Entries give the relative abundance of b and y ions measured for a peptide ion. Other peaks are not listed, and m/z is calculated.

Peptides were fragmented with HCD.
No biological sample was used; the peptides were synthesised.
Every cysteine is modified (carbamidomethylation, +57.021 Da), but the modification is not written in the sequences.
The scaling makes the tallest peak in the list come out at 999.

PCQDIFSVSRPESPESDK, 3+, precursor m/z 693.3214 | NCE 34
147.113	950	y1
258.091	999	b2
262.140	445	y2
349.172	759	y3
386.149	176	b3
501.176	474	b4
566.267	253	y10^2+
575.267	427	y5
614.260	192	b5
659.318	410	y12^2+
662.299	306	y6
732.852	655	y13^2+
789.394	386	y14^2+
846.907	479	y15^2+
888.395	340	y8
910.937	426	y16^2+
990.952	267	y17^2+
1131.528	209	y10
1317.628	208	y12

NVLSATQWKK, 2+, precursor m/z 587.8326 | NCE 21
214.119	655	b2
275.208	35	y2
327.203	271	b3
414.235	75	b4
424.735	15	y7^2+
461.287	40	y3
481.277	663	y8^2+
530.811	82	y9^2+
589.346	40	y4
690.393	120	y5
761.430	151	y6
848.462	739	y7
900.457	53	b8
961.547	999	y8
1028.552	62	b9

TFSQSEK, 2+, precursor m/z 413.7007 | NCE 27
147.113	77	y1
249.123	156	b2
276.155	21	y2
363.177	121	y6^2+
363.187	121	y3
491.246	27	y4
578.278	999	y5
725.346	185	y6

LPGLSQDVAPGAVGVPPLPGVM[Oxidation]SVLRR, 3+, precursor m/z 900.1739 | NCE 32
175.119	220	y1
211.144	196	b2
268.166	749	b3
331.220	10	y2
381.250	173	b4
444.304	11	y3
468.282	77	b5
515.795	223	y9^2+
572.337	12	y10^2+
596.340	60	b6
620.863	43	y11^2+
669.390	967	y12^2+
711.367	189	b7
718.924	28	y13^2+
747.435	127	y14^2+
796.969	63	y15^2+
810.436	133	b8
832.487	29	y16^2+
860.998	62	y17^2+
876.508	15	y7
881.473	271	b9
909.525	999	y18^2+
945.043	462	y19^2+
994.577	281	y20^2+
1030.583	40	y9
1035.547	35	b11
1052.091	195	y21^2+
1106.584	66	b12
1116.120	125	y22^2+
1159.636	337	y23^2+
1205.652	15	b13
1216.178	37	y24^2+
1240.719	36	y11
1244.689	170	y25^2+
1262.674	56	b14
1262.701	56	b26^2+
1293.215	24	y26^2+
1337.772	98	y12
1361.742	65	b15

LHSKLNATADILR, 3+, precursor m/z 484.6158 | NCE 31
175.119	712	y1
251.150	901	b2
288.203	290	y2
338.182	174	b3
382.724	124	b7^2+
401.287	345	y3
433.248	76	b8^2+
468.767	125	b9^2+
516.314	609	y4
587.351	999	y5
601.349	612	y11^2+
669.878	349	y12^2+
688.399	566	y6
873.479	238	y8
986.563	256	y9

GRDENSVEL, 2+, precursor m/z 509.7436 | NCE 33
132.102	471	y1
261.145	91	y2
330.141	102	b6^2+
458.199	98	b4
572.242	145	b5
659.274	999	b6
758.343	654	b7
887.385	478	b8

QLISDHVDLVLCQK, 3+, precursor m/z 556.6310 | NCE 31
147.113	128	y1
242.150	101	b2
274.647	19	y4^2+
275.171	141	y2
324.181	20	y5^2+
347.680	14	b6^2+
355.234	38	b3
435.202	485	y3
511.269	33	b9^2+
548.286	865	y4
556.300	611	y9^2+
557.293	13	b5
613.814	151	y10^2+
647.354	386	y5
657.330	999	y11^2+
694.352	15	b6
713.872	720	y12^2+
760.439	292	y6
770.414	139	y13^2+
875.466	869	y7
974.534	346	y8
1111.593	12	y9
1226.620	15	y10